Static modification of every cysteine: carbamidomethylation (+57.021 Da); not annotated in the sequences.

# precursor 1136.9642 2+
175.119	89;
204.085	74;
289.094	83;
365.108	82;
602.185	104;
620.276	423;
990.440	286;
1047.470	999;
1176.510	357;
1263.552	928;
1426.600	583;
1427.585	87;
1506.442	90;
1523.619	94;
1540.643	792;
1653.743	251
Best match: EDSCQLNYSEGPCLGMQER (confidence 99%)
Modified residues: only the fixed ones
Precursor error: -2.5 ppm
Share of listed intensity explained: 94%
Measured neutral mass: 2271.914 Da
Stretches of unproven order: E1-Q5, P12-L14, G15-E18
Marked peaks: y1 (175.119); internal CQ (289.094); b5-H2O (602.185); y5 (620.276); y8 (990.440); y9 (1047.470); y10 (1176.510); y11 (1263.552); y12 (1426.600); y13-NH3 (1523.619); y13 (1540.643); y14 (1653.743)

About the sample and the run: Proteolysis was carried out with trypsin. Spectra from Q Exactive Plus.